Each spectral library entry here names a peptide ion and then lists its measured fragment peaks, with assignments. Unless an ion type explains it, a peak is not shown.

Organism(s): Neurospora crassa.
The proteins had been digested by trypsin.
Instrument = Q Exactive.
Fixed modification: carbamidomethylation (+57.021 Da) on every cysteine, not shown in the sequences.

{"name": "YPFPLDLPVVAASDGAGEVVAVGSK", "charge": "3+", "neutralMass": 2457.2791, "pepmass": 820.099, "x": [120.081,129.103,130.087,136.076,147.113,234.146,242.150,258.109,260.089,286.140,291.167,326.172,390.235,439.257,455.263,461.273,560.343,659.413,733.355,845.476,846.446,973.532,1042.564,1141.628], "h": [59,40,16,100,30,11,32,12,12,13,52,21,31,11,47,37,21,15,13,31,55,14,64,14], "ann": ["imm F","y1-H2O","y1-NH3","imm Y","y1","y2","int VAA","int AGE","int SDG","int GEV","y3","int PLD","y4","int PLDL","int PFPL","y5","y6","y7","b6","y9","b7","y11","b9","b10"]}
Posterior probability: 99%

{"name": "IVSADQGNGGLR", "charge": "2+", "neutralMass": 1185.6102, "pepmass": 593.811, "x": [101.072,112.087,131.082,141.067,157.109,158.093,159.077,169.099,175.119,185.165,187.109,213.160,244.094,274.103,282.183,402.246,499.260,516.291,573.310,684.343,701.366,816.395,887.437,956.458,957.435,974.467,1073.530], "h": [4,7,15,2,4,12,10,3,57,92,6,27,4,6,7,8,3,6,28,18,51,35,16,3,7,100,9], "ann": ["imm Q","imm R-NH3","int SA-CO","int SA-H2O","y1-H2O","y1-NH3","int SA","int VS-H2O","y1","a2","int VS","b2","int DQ","int SAD","b3-H2O","y4","y5-NH3","y5","y6","y7-NH3","y7","y8","y9","y10-H2O","y10-NH3","y10","y11"]}
Posterior probability: 99%

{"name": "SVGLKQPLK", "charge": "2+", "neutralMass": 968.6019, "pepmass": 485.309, "x": [101.071,129.103,130.087,147.113,159.113,169.098,183.149,187.108,211.144,226.119,242.186,244.130,257.162,260.197,299.208,357.214,357.251,392.256,427.268,467.298,468.283,595.355,613.370,783.507], "h": [5,61,23,32,100,2,8,14,4,3,3,14,3,12,3,3,27,9,18,12,18,3,14,22], "ann": ["imm Q","y1-H2O","y1-NH3","y1","a2","b2-H2O","int PL-CO","b2","int PL","b3-H2O","y2-H2O","b3","int KQ","y2","int GLK","b4","y3","y7 2+","int GLKQ","b5-H2O","b5-NH3","b6-H2O","b6","y7"]}
Posterior probability: 99%

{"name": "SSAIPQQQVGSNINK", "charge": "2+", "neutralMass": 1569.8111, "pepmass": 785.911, "x": [129.102,147.076,147.113,157.061,157.133,185.128,198.123,226.119,228.098,243.145,246.108,261.155,354.179,374.240,482.233,488.283,575.308,606.818,632.341,731.406,842.436,859.457,970.494,1098.557,1212.634], "h": [19,3,12,26,11,4,3,26,100,5,50,16,8,3,12,3,4,14,29,12,4,5,5,4,39], "ann": ["y1-H2O","a2","y1","b2-H2O","int AI-CO","int AI","int PQ-CO","int PQ","b3-H2O","y2-H2O","b3","y2","int PQQ","y3","int PQQQ","y4","y5","y11 2+","y6","y7","y8-NH3","y8","y9-NH3","y10-NH3","y11"]}
Posterior probability: 99%